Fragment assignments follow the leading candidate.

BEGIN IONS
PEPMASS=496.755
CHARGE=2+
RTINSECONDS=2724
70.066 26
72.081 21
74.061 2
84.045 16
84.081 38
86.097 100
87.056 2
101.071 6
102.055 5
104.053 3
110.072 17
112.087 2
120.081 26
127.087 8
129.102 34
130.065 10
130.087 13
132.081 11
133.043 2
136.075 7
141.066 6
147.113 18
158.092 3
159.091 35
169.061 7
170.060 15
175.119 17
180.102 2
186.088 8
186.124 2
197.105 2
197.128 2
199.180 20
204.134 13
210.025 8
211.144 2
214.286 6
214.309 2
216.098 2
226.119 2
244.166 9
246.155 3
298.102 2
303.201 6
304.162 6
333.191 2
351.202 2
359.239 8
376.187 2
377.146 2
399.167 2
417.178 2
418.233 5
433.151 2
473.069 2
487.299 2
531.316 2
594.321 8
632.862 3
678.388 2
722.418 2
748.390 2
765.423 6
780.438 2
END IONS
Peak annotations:
- 72.08: imm. V
- 84.05: imm. E-H2O
- 84.08: imm. K-NH3
- 86.10: imm. L/I
- 87.06: imm. N
- 102.06: imm. E
- 120.08: imm. F
- 129.10: y1-H2O
- 130.09: y1-NH3
- 147.11: y1
- 158.09: a2
- 169.06: b2-NH3
- 186.09: b2
- 186.12: y2-H2O
- 204.13: y2
- 298.10: b3-NH3
- 303.20: y3
- 376.19: internal FID
- 418.23: y4
- 531.32: y5
- 678.39: y6
Top hit: ANEFIDVGK [almost certain, 99%]
Chemical formula: C44H69N11O15
Bond coverage: 7 of 8
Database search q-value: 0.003
Organism: Dreissena polymorpha
Precursor neutral mass: 991.495 Da
Residues whose order the peaks leave open: A1-N2

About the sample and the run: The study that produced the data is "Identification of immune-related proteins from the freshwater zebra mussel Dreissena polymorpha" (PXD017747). The sample derives from Dreissena polymorpha. Peptides were generated by digestion with trypsin. Acquired on Q Exactive HF.